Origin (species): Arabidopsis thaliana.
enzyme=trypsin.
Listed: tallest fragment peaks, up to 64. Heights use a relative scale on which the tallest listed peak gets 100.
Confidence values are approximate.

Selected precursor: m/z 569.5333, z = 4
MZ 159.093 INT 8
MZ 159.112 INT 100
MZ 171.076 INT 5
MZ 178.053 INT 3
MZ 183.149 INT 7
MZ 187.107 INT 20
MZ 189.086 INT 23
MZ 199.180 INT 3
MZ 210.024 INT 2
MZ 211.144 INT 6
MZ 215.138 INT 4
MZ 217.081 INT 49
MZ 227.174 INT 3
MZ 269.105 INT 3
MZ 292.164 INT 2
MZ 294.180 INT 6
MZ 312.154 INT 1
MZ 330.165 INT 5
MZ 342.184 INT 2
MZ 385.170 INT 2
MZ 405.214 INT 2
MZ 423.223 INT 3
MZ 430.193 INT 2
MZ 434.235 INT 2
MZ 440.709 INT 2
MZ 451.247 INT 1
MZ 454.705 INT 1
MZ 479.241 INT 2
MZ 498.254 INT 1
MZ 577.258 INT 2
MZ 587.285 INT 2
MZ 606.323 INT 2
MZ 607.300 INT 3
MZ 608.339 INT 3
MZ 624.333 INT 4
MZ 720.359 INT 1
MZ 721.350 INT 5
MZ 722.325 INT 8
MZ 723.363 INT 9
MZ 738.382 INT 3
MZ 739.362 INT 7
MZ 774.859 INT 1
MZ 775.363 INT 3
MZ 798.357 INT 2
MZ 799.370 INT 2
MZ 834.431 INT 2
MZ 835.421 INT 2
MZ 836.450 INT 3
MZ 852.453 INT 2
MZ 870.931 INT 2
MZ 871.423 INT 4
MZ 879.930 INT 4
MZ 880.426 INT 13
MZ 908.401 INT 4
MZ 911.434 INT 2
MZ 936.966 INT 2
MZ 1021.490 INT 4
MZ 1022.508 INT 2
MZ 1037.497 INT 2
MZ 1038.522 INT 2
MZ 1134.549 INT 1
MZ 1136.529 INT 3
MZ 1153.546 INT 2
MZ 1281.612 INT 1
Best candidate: SVSELPIMHQDW(ox)LN(deam)GKEFK - confident
Molecular formula: C102H155N25O32S; Calculated monoisotopic mass: 2274.0991 Da; Precursor mass error: +2.2 ppm; Share of listed intensity explained: 79%
Fragment annotation: imm W = 159.093, a2 = 159.112, LP-CO internal = 183.149, b2 = 187.107, SE-CO internal = 189.086, LP internal = 211.144, SE internal = 217.081, MH internal = 269.105, y2 = 294.180, SEL-H2O internal = 312.154, SEL internal = 330.165, PIM internal = 342.184, b4-H2O = 385.170, y3-H2O = 405.214, y3 = 423.223, N(deam)GKE internal = 430.193, PIMH internal = 479.241, b5-H2O = 498.254, y14 3+ = 587.285, PIMHQ internal = 607.300, y5 = 608.339, PIMHQD internal = 722.325, y6 = 723.363, y12 2+ = 775.363, y7 = 836.450, y14-H2O 2+ = 871.423, y14 2+ = 880.426, y15 2+ = 936.966, y8-NH3 = 1021.490, y8 = 1038.522, y9-NH3 = 1136.529, y9 = 1153.546, y10 = 1281.612